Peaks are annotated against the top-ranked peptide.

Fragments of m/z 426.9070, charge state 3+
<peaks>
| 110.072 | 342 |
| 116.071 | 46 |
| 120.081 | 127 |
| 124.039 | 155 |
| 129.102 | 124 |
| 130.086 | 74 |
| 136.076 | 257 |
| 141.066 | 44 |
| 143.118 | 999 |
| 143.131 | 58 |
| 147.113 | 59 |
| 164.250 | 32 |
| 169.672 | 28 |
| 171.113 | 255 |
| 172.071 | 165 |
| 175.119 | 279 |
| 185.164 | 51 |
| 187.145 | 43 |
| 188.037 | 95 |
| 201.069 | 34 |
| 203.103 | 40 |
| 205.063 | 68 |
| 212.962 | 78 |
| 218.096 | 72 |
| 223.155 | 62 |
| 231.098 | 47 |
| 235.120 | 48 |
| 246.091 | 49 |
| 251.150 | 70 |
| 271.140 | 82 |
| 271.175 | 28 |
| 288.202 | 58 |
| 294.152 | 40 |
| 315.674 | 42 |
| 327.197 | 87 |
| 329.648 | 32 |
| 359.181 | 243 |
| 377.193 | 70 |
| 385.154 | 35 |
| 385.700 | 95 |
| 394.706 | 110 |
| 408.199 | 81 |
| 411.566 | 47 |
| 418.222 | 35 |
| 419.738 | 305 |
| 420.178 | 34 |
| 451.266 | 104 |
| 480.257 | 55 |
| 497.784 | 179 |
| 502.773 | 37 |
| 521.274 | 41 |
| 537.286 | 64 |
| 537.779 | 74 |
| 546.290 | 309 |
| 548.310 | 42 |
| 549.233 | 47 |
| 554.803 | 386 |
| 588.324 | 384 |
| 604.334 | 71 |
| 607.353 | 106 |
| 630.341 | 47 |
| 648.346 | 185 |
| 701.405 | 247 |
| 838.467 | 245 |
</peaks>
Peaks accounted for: 175.119 (y1 +R) | 288.202 (y2 +L) | 451.266 (y3 +Y) | 588.324 (y4 +H) | 701.405 (y5 +L) | 838.467 (y6 +H) | 419.738 (y6^2) | 497.784 (y8^2 +GV) | 554.803 (y9^2 +N) | 604.334 (y10^2 +V) | 171.113 (b2 +AV) | 271.175 (y2-17) | 546.290 (y9-17^2) | 143.118 (a2) | 172.071 (NG internal) | 223.155 (HL-28 internal) | 251.150 (HL internal) | 271.140 (VNG internal) | 408.199 (NGVH internal) | 110.072 (Imm-H) | 136.076 (Imm-Y)
Likeliest peptide: AVNGVHLHYLR (prob. 0.99)
Mods: none
Chemical formula: C58H91N19O14
Precursor error: -0.1 ppm
Intensity explained: 63%
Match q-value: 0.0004
From protein: Biphenyl hydrolase like (BPHL, F1MFG7)
Termini: one end was not made by the enzyme
Stretches of unproven order: G4-V5

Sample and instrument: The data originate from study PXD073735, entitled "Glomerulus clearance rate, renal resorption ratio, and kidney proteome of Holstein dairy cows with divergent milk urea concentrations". Source organism: Bos taurus. The sample: strain: German Holstein; material: kidney cortex and medulla; medium: total mixed ration, 15% crude protein. The digesting enzyme was trypsin. Instrument for these spectra: Q Exactive HF.